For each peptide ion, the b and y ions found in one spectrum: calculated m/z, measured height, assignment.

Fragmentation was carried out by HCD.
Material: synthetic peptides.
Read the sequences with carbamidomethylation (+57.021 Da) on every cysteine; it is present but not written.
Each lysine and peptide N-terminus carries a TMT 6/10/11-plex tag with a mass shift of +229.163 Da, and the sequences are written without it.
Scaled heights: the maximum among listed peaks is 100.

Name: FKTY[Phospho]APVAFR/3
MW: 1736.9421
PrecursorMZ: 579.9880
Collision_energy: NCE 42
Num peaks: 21
175.119 100 y1
295.176 3 y5^2
322.187 20 y2
367.752 17 b2^2
377.239 20 b1
393.224 46 y3
418.276 21 b3^2
492.293 6 y4
539.791 34 b4^2
575.309 73 b5^2
589.346 28 y5
623.836 9 b6^2
660.383 18 y6
673.370 19 b7^2
681.363 5 y9^2
708.888 4 b8^2
782.422 8 b9^2
903.412 7 y7
1004.460 9 y8
1149.611 1 b5
1345.732 5 b7

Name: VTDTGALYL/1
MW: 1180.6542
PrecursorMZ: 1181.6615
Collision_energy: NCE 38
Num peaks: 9
295.165 4 y2
329.239 52 b1
430.286 19 b2
545.313 100 b3
646.361 25 b4
703.382 67 b5
774.419 83 b6
887.504 28 b7
1050.567 5 b8

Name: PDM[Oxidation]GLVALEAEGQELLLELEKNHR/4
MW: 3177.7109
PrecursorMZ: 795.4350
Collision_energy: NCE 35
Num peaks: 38
175.119 19 y1
312.178 5 y2
392.243 6 y4^2
426.221 4 y3
442.250 10 b2
456.764 3 y5^2
513.306 10 y6^2
577.828 10 y7^2
589.285 3 b3
634.370 25 y8^2
646.307 66 b4
690.912 25 y9^2
747.454 37 y10^2
759.391 91 b5
783.479 10 y4
811.975 30 y11^2
858.459 65 b6
876.004 20 y12^2
904.515 88 y13^2
912.521 7 y5
929.496 100 b7
951.506 2 y23^3
969.036 53 y14^2
1004.555 78 y15^2
1025.605 11 y6
1042.580 18 b8
1069.076 57 y16^2
1125.618 23 y17^2
1154.648 14 y7
1161.137 21 y18^2
1171.623 11 b9
1210.671 6 y19^2
1242.660 4 b10
1267.732 17 y8
1371.703 2 b11
1380.816 9 y9
1493.900 4 y10
1622.943 2 y11

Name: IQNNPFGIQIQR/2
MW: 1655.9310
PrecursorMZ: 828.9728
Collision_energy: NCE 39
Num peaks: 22
175.119 74 y1
303.178 15 y2
343.254 100 b1
416.262 12 y3
471.313 59 b2
544.320 19 y4
585.356 39 b3
657.404 7 y5
699.399 81 b4
714.426 20 y6
796.451 6 b5
861.494 7 y7
943.520 13 b6
958.547 49 y8
1000.541 31 b7
1072.590 12 y9
1113.625 11 b8
1186.633 13 y10
1241.684 7 b9
1314.691 18 y11
1354.768 1 b10
1482.827 5 b11

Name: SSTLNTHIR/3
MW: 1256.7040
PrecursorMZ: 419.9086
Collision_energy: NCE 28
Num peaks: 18
175.119 45 y1
213.135 11 y3^2
263.658 13 y4^2
288.203 28 y2
317.202 2 b1
320.680 11 y5^2
377.222 4 y6^2
404.234 15 b2
425.262 42 y3
471.262 9 y8^2
485.761 6 b7^2
505.282 100 b3
526.310 38 y4
618.366 25 b4
640.353 40 y5
732.409 11 b5
753.437 4 y6
833.457 4 b6

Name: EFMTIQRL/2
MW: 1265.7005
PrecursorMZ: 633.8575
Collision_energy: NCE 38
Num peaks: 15
132.102 11 y1
288.203 11 y2
359.213 42 b1
381.221 16 y6^2
416.262 11 y3
506.281 32 b2
529.346 5 y4
568.310 37 b7^2
630.393 11 y5
637.322 42 b3
738.369 100 b4
761.434 16 y6
851.453 42 b5
908.502 37 y7
979.512 26 b6

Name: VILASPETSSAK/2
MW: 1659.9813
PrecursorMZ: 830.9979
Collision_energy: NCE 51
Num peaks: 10
329.239 100 b1
376.276 12 y1
442.323 47 b2
447.313 5 y2
534.345 3 y3
555.407 20 b3
621.377 3 y4
626.444 6 b4
713.476 2 b5
722.425 1 y5

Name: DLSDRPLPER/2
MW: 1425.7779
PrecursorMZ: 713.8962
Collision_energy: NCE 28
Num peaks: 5
175.119 67 y1
541.801 100 y9^2
660.340 100 b4
767.452 67 y6
1252.673 33 b9

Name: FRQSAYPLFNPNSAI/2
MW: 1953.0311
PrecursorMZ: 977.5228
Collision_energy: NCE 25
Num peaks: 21
377.239 4 b1
501.267 67 y5
533.340 3 b2
596.837 3 b8^2
615.310 28 y6
661.398 3 b3
670.372 14 b9^2
727.393 55 b10^2
748.430 3 b4
762.378 7 y7
775.919 11 b11^2
819.467 9 b5
832.941 40 b12^2
876.457 66 b13^2
911.976 100 b14^2
972.515 42 y9
982.531 58 b6
1135.578 6 y10
1192.668 13 b8
1339.736 21 b9
1453.779 25 b10

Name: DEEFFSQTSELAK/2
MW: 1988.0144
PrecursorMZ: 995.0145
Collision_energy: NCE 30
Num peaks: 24
345.197 55 b1
376.276 100 y1
447.313 67 y2
474.240 41 b2
560.397 52 y3
603.282 75 b3
689.440 18 y4
750.351 58 b4
776.472 30 y5
877.519 35 y6
897.419 40 b5
984.451 23 b6
1005.578 17 y7
1092.610 40 y8
1112.510 20 b7
1213.557 11 b8
1239.678 20 y9
1300.589 5 b9
1386.747 14 y10
1429.632 15 b10
1515.789 6 y11
1542.716 9 b11
1613.753 9 b12
1644.832 5 y12